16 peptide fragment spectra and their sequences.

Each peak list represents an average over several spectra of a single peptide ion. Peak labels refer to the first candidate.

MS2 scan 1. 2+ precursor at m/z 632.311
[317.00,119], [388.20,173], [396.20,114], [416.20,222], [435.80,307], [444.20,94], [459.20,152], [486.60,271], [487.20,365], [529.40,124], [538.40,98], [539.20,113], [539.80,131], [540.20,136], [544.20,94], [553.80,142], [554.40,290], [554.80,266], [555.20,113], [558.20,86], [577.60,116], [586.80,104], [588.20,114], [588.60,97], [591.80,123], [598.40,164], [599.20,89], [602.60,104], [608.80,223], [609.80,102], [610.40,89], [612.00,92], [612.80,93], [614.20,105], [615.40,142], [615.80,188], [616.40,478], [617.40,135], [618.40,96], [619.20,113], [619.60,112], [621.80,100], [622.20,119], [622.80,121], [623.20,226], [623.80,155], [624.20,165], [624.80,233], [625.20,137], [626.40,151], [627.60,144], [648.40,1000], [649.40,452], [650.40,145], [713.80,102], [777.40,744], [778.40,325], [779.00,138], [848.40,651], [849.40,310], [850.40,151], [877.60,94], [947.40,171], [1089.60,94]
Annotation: 388.20: y3 +NVR, 648.40: y5 +PY, 777.40: y6 +E, 848.40: y7 +A, 947.40: y8 +V, 554.40: y9^2 +C(cam), 317.00: b3 +GVC(cam), 416.20: b4 +V, 487.20: b5 +A, 616.40: b6 +E, 623.20: precursor-18^2, 617.40: b6 isotope, 649.40: y5 isotope, 778.40: y6 isotope, 849.40: y7 isotope
Best match: GVC(cam)VAEPYNVR [99%]
Monoisotopic mass: 1262.6078 Da | Matched intensity: 46%

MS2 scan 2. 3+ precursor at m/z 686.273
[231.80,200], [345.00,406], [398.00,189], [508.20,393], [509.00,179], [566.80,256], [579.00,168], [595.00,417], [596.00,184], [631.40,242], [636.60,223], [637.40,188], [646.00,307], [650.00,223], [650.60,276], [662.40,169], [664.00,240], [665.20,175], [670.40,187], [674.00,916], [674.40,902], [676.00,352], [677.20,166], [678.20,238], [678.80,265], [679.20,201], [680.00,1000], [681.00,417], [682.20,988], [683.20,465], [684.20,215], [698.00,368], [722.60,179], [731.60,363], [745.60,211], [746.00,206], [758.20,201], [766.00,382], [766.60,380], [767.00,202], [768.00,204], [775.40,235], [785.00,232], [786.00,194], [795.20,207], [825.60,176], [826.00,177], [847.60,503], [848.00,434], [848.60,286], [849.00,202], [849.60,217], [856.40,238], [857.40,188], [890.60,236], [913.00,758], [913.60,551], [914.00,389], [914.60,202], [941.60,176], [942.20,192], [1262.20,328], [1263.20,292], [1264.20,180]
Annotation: 231.80: y2 +GR, 345.00: y3 +L, 508.20: y4 +Y, 595.00: y5 +S, 682.20: y6 +S, 795.20: y7 +I, 579.00: y10^2 +C(cam)SD, 636.60: y11^2 +D, 745.60: y13^2 +MS, 826.00: y14^2 +C(cam), 890.60: y15^2 +E, 698.00: b5, 785.00: b6 +S, 1262.20: b10, 631.40: b10^2, 731.60: b12^2 +IS, 775.40: b13^2 +S, 913.00: b15^2 +YL, 942.20: b16^2 +G, 768.00: b6-17, 722.60: b12-18^2, 766.00: b13-18^2, 847.60: b14-18^2, 596.00: y5 isotope, 683.20: y6 isotope, 1263.20: b10 isotope
Best match: NYEC(cam)MSDC(cam)SDISSYLGR [99%]
Monoisotopic mass: 2055.7972 Da | Matched intensity: 43%

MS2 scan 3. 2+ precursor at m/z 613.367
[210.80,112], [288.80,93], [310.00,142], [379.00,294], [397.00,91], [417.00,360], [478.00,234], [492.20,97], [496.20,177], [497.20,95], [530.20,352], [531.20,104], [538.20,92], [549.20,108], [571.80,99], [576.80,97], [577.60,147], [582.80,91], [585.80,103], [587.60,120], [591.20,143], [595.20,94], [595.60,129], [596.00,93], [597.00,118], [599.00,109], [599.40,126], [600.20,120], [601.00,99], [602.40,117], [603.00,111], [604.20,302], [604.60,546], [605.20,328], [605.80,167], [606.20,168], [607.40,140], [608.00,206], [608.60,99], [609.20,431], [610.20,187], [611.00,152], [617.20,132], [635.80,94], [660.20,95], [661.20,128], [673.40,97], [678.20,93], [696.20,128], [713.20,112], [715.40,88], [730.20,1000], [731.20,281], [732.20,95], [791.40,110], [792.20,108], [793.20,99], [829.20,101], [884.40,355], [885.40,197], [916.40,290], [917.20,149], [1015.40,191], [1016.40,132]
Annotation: 417.00: y3 +QNR, 530.20: y4 +L, 617.20: y5 +S, 730.20: y6 +L, 829.20: y7 +V, 916.40: y8 +S, 1015.40: y9 +V, 310.00: b3 +PLV, 397.00: b4 +S, 496.20: b5 +V, 609.20: b6 +L, 696.20: b7 +S, 713.20: y6-17, 379.00: b4-18, 591.20: b6-18, 678.20: b7-18, 791.40: b8-18, 604.60: precursor-18^2, 605.20: precursor-17^2, 531.20: y4 isotope, 610.20: b6 isotope, 731.20: y6 isotope, 1016.40: y9 isotope
Best match: PLVSVLSLQNR [99%]
Monoisotopic mass: 1224.7190 Da | Matched intensity: 52%

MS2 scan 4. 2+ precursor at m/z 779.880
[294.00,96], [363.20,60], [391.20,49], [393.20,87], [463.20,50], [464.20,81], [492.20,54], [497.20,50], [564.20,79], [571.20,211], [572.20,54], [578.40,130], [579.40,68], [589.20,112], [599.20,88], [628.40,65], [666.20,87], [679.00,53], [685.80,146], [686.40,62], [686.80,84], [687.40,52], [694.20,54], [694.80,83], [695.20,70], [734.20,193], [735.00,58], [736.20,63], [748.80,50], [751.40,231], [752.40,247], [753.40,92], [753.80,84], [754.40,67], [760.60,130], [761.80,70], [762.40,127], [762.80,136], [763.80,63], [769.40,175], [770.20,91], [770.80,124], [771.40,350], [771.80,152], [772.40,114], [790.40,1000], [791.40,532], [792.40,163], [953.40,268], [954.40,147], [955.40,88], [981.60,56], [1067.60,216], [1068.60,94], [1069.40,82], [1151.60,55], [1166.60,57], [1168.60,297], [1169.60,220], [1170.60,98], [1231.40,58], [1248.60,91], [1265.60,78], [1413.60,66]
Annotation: 393.20: y3 +VFK, 578.40: y5 +NA, 790.40: y7 +PD, 1067.60: y9 +NY, 1168.60: y10 +T, 694.80: y12^2 +GY, 391.20: b4, 492.20: b5 +T, 769.40: b7 +NY, 981.60: b9 +PD, 1166.60: b11 +NA, 1265.60: b12 +V, 1151.60: y10-17, 589.20: b6-17, 751.40: b7-18, 752.40: b7-17, 1248.60: b12-17, 363.20: a4, 464.20: y4 or a5, 953.40: y8 or a9, 770.80: precursor-18^2, 753.40: b7-17 isotope, 791.40: y7 isotope, 1068.60: y9 isotope, 1169.60: y10 isotope
Best match: AVGYTNYPDNAVFK [99%]
Monoisotopic mass: 1557.7464 Da | Matched intensity: 54%

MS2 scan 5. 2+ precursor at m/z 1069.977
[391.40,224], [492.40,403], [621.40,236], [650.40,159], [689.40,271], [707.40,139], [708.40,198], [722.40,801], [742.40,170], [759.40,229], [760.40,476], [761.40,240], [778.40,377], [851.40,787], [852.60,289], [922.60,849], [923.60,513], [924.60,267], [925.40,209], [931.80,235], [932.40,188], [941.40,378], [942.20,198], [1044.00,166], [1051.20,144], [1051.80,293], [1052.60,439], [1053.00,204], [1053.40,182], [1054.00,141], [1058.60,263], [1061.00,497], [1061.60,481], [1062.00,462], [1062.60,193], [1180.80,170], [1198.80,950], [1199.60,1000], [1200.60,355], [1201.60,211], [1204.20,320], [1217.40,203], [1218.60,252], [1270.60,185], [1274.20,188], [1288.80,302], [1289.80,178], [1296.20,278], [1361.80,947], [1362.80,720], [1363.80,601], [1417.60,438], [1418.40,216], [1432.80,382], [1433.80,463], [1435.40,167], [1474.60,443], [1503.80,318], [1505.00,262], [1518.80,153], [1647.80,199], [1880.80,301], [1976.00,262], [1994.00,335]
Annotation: 391.40: y3 +MLK, 492.40: y4 +T, 621.40: y5 +E, 722.40: y6 +T, 851.40: y7 +E, 922.60: y8 +A, 1198.80: y10 +EF, 1361.80: y11 +Y, 1432.80: y12 +A, 1503.80: y13 +A, 707.40: b6, 778.40: b7 +A, 941.40: b8 +Y, 1217.40: b10 +EF, 1288.80: b11 +A, 1417.60: b12 +E, 1518.80: b13 +T, 1647.80: b14 +E, 689.40: b6-18, 760.40: b7-18, 1199.60: b10-18, 1270.60: b11-18, 1052.60: b9-18 or y9-17, 1061.00: precursor-18^2, 761.40: b7-18 isotope, 852.60: y7 isotope, 923.60: y8 isotope, 1200.60: b10-18 isotope, 1289.80: b11 isotope, 1362.80: y11 isotope, 1418.40: b12 isotope, 1505.00: y13 isotope
Best match: EYVDEAAYEFAETETMLK [99%]
Monoisotopic mass: 2137.9402 Da | Matched intensity: 62%

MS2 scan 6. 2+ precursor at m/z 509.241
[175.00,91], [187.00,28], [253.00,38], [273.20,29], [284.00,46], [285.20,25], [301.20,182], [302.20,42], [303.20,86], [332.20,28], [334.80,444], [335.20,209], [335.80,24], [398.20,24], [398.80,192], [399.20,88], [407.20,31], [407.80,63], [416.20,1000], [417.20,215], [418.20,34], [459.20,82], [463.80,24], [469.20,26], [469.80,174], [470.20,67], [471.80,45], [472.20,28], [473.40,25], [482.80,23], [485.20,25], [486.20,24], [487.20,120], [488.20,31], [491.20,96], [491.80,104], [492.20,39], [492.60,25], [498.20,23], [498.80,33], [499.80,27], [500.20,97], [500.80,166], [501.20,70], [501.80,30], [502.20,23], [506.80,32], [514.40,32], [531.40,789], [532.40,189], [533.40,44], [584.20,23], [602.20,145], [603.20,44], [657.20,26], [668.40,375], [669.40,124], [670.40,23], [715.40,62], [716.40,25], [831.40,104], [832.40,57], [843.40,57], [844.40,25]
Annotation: 175.00: y1 +R, 303.20: y2 +Q, 416.20: y3 +I, 531.40: y4 +D, 668.40: y5 +H, 334.80: y5^2, 831.40: y6 +Y, 187.00: b2 +GE, 487.20: b4 +YH, 602.20: b5 +D, 715.40: b6 +I, 843.40: b7 +Q, 398.20: y3-18, 399.20: y3-17, 332.20: b3-18, 469.20: b4-18, 584.20: b5-18, 459.20: a4, 500.20: precursor-18^2, 417.20: y3 isotope, 488.20: b4 isotope, 532.40: y4 isotope, 603.20: b5 isotope, 669.40: y5 isotope, 716.40: b6 isotope, 832.40: y6 isotope, 844.40: b7 isotope
Best match: GEYHDIQR [99%]
Monoisotopic mass: 1016.4676 Da | Matched intensity: 67%

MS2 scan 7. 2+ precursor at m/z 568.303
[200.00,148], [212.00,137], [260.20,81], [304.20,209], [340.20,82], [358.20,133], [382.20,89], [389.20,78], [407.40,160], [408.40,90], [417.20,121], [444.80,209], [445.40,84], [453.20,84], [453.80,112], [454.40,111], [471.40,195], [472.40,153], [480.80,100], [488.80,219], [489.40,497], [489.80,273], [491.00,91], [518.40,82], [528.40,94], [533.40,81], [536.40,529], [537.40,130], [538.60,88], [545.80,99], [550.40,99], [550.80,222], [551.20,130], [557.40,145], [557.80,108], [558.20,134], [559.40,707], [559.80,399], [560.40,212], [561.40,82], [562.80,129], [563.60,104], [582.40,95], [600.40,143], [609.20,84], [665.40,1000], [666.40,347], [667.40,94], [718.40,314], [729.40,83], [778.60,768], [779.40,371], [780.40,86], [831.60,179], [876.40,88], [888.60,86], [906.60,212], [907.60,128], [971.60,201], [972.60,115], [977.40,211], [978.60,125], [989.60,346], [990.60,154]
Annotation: 260.20: y2 +LK, 407.40: y3 +F, 536.40: y4 +E, 665.40: y5 +E, 778.60: y6 +L, 906.60: y7 +Q, 453.80: y7^2, 489.40: y8^2 +A, 358.20: b4, 471.40: b5 +L, 600.40: b6 +E, 729.40: b7 +E, 989.60: b9 +FL, 389.20: y3-18, 518.40: y4-18, 888.60: y7-18, 340.20: b4-18, 582.40: b6-18, 971.60: b9-18, 559.40: precursor-18^2, 537.40: y4 isotope, 666.40: y5 isotope, 779.40: y6 isotope, 907.60: y7 isotope, 990.60: b9 isotope
Best match: ASAQLEEFLK [99%]
Monoisotopic mass: 1134.5921 Da | Matched intensity: 55%

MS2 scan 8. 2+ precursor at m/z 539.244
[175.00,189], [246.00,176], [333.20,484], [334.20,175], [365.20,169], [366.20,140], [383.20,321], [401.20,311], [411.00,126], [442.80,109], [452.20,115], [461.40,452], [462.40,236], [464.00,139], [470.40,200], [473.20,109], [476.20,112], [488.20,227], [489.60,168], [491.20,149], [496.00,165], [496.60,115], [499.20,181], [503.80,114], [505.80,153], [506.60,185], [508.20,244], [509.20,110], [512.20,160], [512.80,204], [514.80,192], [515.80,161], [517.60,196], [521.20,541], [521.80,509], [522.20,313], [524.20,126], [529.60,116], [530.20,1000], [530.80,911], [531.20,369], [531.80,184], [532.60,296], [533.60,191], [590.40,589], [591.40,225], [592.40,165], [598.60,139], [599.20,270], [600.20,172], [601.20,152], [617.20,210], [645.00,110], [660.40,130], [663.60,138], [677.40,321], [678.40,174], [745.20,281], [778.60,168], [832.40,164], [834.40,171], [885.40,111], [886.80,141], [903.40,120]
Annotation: 175.00: y1 +R, 246.00: y2 +A, 333.20: y3 +S, 461.40: y4 +Q, 590.40: y5 +E, 677.40: y6 +S, 401.20: b4, 488.20: b5 +S, 617.20: b6 +E, 745.20: b7 +Q, 832.40: b8 +S, 903.40: b9 +A, 383.20: b4-18, 599.20: b6-18, 885.40: b9-18, 530.20: precursor-18^2, 591.40: y5 isotope, 678.40: y6 isotope
Best match: E(pyro)STTSEQSAR [99%]
Monoisotopic mass: 1076.4734 Da | Matched intensity: 38%

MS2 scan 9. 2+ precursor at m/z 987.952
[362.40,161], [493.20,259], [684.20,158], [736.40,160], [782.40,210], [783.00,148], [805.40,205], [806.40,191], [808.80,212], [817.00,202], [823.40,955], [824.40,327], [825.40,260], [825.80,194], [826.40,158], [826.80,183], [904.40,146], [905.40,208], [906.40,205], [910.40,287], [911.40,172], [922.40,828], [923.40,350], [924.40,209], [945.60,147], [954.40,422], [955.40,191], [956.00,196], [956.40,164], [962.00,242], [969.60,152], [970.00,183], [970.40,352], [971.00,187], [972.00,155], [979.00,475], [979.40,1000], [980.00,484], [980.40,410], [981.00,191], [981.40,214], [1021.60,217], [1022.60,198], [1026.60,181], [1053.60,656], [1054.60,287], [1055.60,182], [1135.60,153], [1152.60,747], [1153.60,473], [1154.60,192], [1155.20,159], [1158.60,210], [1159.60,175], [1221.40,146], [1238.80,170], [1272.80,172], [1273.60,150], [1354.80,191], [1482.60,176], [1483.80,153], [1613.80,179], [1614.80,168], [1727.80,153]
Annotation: 362.40: y3 +NTK, 493.20: y4 +M, 736.40: y6 +NE, 823.40: y7 +S, 922.40: y8 +V, 1021.60: y9 +V, 1158.60: y10 +H, 1272.80: y11 +N, 782.40: y14^2 +SGF, 954.40: b10, 1053.60: b11 +V, 1152.60: b12 +V, 1482.60: b15 +SNE, 1613.80: b16 +M, 1727.80: b17 +N, 805.40: y7-18, 905.40: y8-17, 1135.60: b12-17, 904.40: y8-18 or y17^2, 979.40: precursor-18^2, 824.40: y7 isotope, 923.40: y8 isotope, 955.40: b10 isotope, 1054.60: b11 isotope, 1153.60: b12 isotope, 1159.60: y10 isotope, 1614.80: b16 isotope
Best match: Q(pyro)GGVSSGFNHVVSNEMNTK [99%]
Monoisotopic mass: 1973.8901 Da | Matched intensity: 54%

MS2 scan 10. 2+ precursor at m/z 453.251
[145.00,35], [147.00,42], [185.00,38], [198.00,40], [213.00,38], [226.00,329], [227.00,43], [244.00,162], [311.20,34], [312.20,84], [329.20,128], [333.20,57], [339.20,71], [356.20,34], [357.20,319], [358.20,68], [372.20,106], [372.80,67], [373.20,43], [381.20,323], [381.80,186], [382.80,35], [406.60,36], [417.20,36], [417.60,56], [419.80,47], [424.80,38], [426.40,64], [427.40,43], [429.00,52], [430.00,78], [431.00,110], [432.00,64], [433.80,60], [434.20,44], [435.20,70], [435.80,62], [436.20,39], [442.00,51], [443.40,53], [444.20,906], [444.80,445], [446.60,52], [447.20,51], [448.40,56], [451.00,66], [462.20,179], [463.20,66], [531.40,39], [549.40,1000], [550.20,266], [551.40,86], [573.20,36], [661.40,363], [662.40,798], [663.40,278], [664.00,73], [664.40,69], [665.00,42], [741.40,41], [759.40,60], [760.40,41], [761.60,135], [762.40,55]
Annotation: 333.20: y3 +SVK, 462.20: y4 +E, 549.40: y5 +S, 662.40: y6 +L, 761.60: y7 +V, 381.20: y7^2, 145.00: b2 +GS, 244.00: b3 +V, 357.20: b4 +L, 573.20: b6 +SE, 759.40: b8 +SV, 372.20: y7-18^2, 339.20: b4-18, 741.40: b8-18, 329.20: a4, 358.20: b4 isotope, 463.20: y4 isotope, 663.40: y6 isotope, 762.40: y7 isotope
Best match: GSVLSESVK [99%]
Monoisotopic mass: 904.4866 Da | Matched intensity: 46%

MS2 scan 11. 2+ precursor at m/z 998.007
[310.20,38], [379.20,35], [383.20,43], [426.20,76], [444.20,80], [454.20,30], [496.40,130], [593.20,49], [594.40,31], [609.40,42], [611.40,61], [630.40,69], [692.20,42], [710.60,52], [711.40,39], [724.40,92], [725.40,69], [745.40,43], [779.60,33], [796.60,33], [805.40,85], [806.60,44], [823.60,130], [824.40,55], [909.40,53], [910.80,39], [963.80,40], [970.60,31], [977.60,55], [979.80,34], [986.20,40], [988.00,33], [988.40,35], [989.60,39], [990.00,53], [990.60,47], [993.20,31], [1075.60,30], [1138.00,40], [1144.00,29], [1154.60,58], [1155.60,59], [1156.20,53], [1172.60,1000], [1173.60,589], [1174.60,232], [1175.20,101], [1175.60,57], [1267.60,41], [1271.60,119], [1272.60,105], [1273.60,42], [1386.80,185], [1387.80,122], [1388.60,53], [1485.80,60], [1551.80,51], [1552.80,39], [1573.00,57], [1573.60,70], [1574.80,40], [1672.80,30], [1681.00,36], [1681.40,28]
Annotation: 444.20: y4, 630.40: y6 +AD, 745.40: y7 +D, 988.40: y9 +GW, 1075.60: y10 +S, 1172.60: y11 +P, 1271.60: y12 +V, 1386.80: y13 +D, 1485.80: y14 +V, 609.40: b6, 724.40: b7 +D, 823.60: b8 +V, 1551.80: b15, 1681.00: b16 +E, 970.60: y9-18, 1154.60: y11-18, 1155.60: y11-17, 805.40: b8-18, 806.60: b8-18 isotope, 824.40: b8 isotope, 1173.60: y11 isotope, 1272.60: y12 isotope, 1387.80: y13 isotope, 1552.80: b15 isotope
Best match: IPIVSVDVPSGWDADEPAK [99%]
Monoisotopic mass: 1993.9997 Da | Matched intensity: 60%

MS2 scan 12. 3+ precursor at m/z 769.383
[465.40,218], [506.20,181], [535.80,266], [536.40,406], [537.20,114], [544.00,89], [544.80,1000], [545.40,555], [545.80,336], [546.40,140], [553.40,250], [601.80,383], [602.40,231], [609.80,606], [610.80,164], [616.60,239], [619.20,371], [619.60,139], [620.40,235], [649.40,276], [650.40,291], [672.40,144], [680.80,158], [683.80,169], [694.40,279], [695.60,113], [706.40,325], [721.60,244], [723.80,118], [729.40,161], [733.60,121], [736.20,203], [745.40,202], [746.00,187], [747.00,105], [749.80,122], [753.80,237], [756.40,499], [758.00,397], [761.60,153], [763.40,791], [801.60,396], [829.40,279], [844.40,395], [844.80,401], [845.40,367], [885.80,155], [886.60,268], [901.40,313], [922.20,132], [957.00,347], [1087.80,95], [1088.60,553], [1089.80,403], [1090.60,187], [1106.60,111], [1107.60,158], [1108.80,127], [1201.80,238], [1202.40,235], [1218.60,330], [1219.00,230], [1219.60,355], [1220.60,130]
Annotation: 465.40: y4, 536.40: y5 +A, 649.40: y6 +I, 1088.60: y10, 544.80: y10^2, 1201.80: y11 +L, 601.80: y11^2, 844.80: y16^2, 901.40: y17^2 +L, 506.20: b4, 619.20: b5 +L, 706.40: b6 +S, 553.40: b10^2, 1218.60: b11 +L, 609.80: b11^2, 829.40: b15^2, 957.00: b18^2 +IAA, 745.40: y7-17, 763.40: precursor-18^3
Best match: DDQFLSASQLLPDNLIAAC(cam)SK [90%]
Monoisotopic mass: 2305.1260 Da | Matched intensity: 43%

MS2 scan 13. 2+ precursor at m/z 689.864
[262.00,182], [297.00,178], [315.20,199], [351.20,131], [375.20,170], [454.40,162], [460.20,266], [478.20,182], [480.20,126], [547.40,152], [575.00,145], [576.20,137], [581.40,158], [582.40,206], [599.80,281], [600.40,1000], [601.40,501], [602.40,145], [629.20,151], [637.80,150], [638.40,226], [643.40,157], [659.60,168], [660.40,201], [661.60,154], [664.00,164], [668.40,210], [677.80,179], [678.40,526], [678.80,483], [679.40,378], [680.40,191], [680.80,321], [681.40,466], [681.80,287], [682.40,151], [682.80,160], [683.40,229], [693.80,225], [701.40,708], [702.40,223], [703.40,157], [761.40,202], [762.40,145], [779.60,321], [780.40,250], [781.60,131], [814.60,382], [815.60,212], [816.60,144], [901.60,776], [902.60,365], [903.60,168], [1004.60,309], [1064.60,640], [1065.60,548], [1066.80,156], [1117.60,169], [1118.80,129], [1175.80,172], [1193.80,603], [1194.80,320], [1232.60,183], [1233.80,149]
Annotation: 375.20: y3 +IDK, 600.40: y5 +PQ, 701.40: y6 +T, 814.60: y7 +I, 901.60: y8 +S, 1064.60: y9 +Y, 1193.80: y10 +E, 315.20: b3 +GKE, 478.20: b4 +Y, 678.40: b6 +SI, 779.60: b7 +T, 1004.60: b9 +PQ, 1117.60: b10 +I, 1232.60: b11 +D, 582.40: y5-18, 547.40: b5-18, 660.40: b6-18, 761.40: b7-18, 680.80: precursor-18^2, 601.40: y5 isotope, 702.40: y6 isotope, 815.60: y7 isotope, 902.60: y8 isotope, 1065.60: y9 isotope, 1194.80: y10 isotope
Best match: GKEYSITPQIDK [99%]
Monoisotopic mass: 1377.7140 Da | Matched intensity: 55%

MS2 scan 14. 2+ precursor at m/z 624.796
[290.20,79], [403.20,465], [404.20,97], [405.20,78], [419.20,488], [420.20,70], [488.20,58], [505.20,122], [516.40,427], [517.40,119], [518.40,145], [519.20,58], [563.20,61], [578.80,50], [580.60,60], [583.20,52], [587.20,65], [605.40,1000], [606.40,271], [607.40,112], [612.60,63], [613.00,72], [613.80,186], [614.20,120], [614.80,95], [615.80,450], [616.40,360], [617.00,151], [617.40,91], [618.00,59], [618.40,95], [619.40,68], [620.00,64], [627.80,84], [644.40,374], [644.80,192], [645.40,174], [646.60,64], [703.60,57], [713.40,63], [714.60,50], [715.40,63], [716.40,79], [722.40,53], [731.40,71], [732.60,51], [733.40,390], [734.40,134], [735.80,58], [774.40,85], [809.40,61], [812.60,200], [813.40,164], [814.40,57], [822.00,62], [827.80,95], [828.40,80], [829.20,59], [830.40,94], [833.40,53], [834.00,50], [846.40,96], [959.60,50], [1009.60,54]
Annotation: 290.20: y2 +DR, 419.20: y3 +E, 518.40: y4 +V, 605.40: y5 +S, 733.40: y6 +Q, 846.40: y7 +L, 1009.60: y8 +Y, 403.20: b3 +Q(pyro)QY, 516.40: b4 +L, 644.40: b5 +Q, 731.40: b6 +S, 830.40: b7 +V, 959.60: b8 +E, 715.40: y6-18, 716.40: y6-17, 713.40: b6-18, 812.60: b7-18, 488.20: a4, 615.80: precursor-18^2, 404.20: b3 isotope, 420.20: y3 isotope, 517.40: b4 isotope, 606.40: y5 isotope, 734.40: y6 isotope
Best match: Q(pyro)QYLQSVEDR [99%]
Monoisotopic mass: 1247.5782 Da | Matched intensity: 60%

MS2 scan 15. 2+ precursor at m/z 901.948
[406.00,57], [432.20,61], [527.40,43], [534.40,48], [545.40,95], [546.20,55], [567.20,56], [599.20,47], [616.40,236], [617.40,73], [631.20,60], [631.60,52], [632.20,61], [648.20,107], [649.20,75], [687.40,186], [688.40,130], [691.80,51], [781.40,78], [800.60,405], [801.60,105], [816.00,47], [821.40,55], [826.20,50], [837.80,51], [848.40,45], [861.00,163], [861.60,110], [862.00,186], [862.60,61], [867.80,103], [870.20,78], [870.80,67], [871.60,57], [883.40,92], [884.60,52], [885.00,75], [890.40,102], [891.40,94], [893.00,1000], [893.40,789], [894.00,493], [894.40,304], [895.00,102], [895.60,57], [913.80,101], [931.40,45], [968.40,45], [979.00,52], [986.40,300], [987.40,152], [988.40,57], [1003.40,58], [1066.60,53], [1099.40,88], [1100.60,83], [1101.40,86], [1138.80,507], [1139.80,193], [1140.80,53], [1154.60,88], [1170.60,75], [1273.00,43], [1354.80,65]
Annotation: 432.20: y3 +QER, 545.40: y4 +L, 616.40: y5 +A, 687.40: y6 +A, 800.60: y7 +L, 913.80: y8 +I, 1138.80: y10 +PQ, 890.40: b7, 1003.40: b8 +I, 527.40: y4-18, 534.40: b4-17, 648.20: b5-17, 986.40: b8-17, 1170.60: b10-17, 1354.80: b12-17, 893.00: precursor-18^2, 617.40: y5 isotope, 801.60: y7 isotope, 987.40: b8-17 isotope, 1139.80: y10 isotope
Best match: QM(ox)M(ox)QNPQILAALQER [99%]
Monoisotopic mass: 1801.8815 Da | Matched intensity: 46%

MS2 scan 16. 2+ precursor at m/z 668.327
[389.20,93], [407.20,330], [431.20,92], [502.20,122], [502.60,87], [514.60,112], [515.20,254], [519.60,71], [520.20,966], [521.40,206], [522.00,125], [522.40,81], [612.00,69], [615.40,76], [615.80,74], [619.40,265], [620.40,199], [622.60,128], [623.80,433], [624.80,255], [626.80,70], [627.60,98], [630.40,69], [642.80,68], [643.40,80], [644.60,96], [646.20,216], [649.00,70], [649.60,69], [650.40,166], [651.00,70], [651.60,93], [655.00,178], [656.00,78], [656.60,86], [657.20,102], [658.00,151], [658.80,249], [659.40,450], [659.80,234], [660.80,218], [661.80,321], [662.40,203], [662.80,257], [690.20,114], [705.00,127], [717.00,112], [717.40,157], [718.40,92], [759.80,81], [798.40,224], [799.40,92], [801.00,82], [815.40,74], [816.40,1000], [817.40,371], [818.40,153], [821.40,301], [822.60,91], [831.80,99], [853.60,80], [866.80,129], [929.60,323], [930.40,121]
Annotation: 407.20: y4, 520.20: y5 +L, 619.40: y6 +V, 690.20: y7 +A, 821.40: y8 +M, 515.20: b5, 646.20: b6 +M, 717.40: b7 +A, 816.40: b8 +V, 929.60: b9 +L, 389.20: y4-18, 798.40: b8-18, 659.40: precursor-18^2, 718.40: b7 isotope, 817.40: b8 isotope, 822.60: y8 isotope, 930.40: b9 isotope
Best match: QADTVMAVLSETA [90%]
Monoisotopic mass: 1334.6388 Da | Matched intensity: 46%

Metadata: Sample: Danio rerio. Precursors were fragmented using CID. The fragment scans are low resolution (about ±0.5 m/z).